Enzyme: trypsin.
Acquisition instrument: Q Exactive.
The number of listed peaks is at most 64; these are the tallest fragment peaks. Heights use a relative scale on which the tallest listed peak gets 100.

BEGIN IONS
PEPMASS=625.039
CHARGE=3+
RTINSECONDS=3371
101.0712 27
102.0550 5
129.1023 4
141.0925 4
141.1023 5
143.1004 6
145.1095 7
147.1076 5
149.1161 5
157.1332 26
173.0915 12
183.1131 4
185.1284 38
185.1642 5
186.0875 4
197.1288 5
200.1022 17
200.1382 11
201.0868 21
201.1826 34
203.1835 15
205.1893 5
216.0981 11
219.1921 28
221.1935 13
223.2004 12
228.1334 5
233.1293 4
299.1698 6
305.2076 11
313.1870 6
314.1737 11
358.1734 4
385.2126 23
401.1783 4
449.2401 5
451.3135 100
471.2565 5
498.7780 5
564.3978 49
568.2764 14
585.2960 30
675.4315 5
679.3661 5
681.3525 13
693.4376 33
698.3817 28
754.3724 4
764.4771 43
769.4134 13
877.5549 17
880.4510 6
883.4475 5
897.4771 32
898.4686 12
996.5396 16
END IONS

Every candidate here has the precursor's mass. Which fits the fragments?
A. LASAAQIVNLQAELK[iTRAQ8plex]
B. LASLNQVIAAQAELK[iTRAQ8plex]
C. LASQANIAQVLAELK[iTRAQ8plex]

C, LASQANIAQVLAELK[iTRAQ8plex].

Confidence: 0.99
Peak identities:
* 451.3135 = y1
* 564.3978 = y2
* 764.4771 = y4
* 185.1284 = b2
* 693.4376 = y3
* 897.4771 = b9
* 585.2960 = b6
* 698.3817 = b7
* 101.0712 = Q immonium
* 157.1332 = a2
* 201.0868 = int(AE)
* 200.1022 = int(QA)
* 877.5549 = y5
* 996.5396 = b10
* 568.2764 = b6-NH3
* 769.4134 = b8
* 681.3525 = b7-NH3
* 173.0915 = int(AE-CO)
* 216.0981 = int(SQ)
* 200.1382 = int(NI-CO)
* 299.1698 = int(ANI)
* 880.4510 = b9-NH3
* 313.1870 = int(IAQ)
* 228.1334 = int(NI)
* 102.0550 = E immonium
* 471.2565 = b5
* 675.4315 = y3-H2O
* 401.1783 = int(SQAN)
* 186.0875 = int(AN)